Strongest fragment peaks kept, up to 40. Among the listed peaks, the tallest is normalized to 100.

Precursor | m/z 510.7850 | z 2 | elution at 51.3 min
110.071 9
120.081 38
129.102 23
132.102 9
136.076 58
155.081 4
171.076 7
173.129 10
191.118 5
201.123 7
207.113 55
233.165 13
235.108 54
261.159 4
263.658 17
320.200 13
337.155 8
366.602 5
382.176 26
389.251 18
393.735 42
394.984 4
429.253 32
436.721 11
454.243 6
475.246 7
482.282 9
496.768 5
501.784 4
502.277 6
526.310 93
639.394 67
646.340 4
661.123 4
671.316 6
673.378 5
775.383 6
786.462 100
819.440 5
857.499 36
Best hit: YAFLHRTL, probability 0.99
PTMs: none | Molecular formula: C49H73N13O11 | Calculated mass: 1019.5553 Da | Mass error: +0.2 ppm | Share of listed intensity explained: 84% | Backbone bonds with an ion: 6 of 7 | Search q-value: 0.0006 | Measured neutral mass: 1019.555 Da | Order not fixed by the main ion series: R6-T7
Explained peaks:
* 110.071 = imm(H)
* 120.081 = imm(F)
* 132.102 = y1
* 136.076 = imm(Y)
* 207.113 = a2
* 233.165 = int FL-CO
* 235.108 = b2
* 261.159 = int FL
* 263.658 = y4++
* 320.200 = y5++
* 382.176 = b3
* 389.251 = y3
* 393.735 = y6++
* 429.253 = y7++
* 436.721 = b7-NH3++
* 501.784 = prec-H2O++
* 502.277 = prec-NH3++
* 526.310 = y4
* 639.394 = y5
* 786.462 = y6
* 857.499 = y7

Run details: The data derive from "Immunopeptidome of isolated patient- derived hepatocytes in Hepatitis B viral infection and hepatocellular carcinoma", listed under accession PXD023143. Organism(s): Homo sapiens. Conditions of this sample: extract: HLA-I bound peptides (immunoprecipitation). Prep note: protease digestion skipped. How were the spectra acquired? On Orbitrap Fusion Lumos, using HCD.